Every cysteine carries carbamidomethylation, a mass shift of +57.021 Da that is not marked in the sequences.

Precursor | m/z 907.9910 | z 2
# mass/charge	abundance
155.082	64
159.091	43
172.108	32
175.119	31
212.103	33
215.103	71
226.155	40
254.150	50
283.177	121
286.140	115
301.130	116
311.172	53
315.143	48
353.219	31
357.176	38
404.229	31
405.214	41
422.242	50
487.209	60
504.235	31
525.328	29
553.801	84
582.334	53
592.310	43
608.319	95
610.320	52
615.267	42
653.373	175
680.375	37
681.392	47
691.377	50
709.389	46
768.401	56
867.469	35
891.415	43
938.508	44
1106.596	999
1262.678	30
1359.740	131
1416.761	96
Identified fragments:
- y_1, 175.119
- y_6, 582.334
- y_7, 653.373
- y_8, 768.401
- y_9, 867.469
- y_10, 938.508
- y_12, 1106.596
- y_12^2, 553.801
- y_14, 1262.678
- y_15, 1359.740
- y_15^2, 680.375
- y_16, 1416.761
- b_2, 215.103
- b_3, 286.140
- b_7, 610.320
- b_8, 709.389
- b_7-18, 592.310
- b_8-18, 691.377
- a_8, 681.392
- int GP, 155.082
- int GPG, 212.103
- int PGV, 254.150
- int GPGV, 311.172
- int DALG, 357.176
- int PGVPA, 422.242
Likeliest peptide: VDALGPGVPAAVDAGPPGVR
Probability correct: 0.99
Modified residues: none
Calculated mass: 1813.9686 Da
Precursor mass error: -0.7 ppm
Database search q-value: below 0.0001
Protein's organism: Frankia alni
Stretches of unproven order: V1-D2, P9-A10, G15-V19

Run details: Sample origin: Frankia alni ACN14a. Recorded for this sample: strain: ACN14a. Proteins were proteolysed with trypsin. Instrument used: Q Exactive.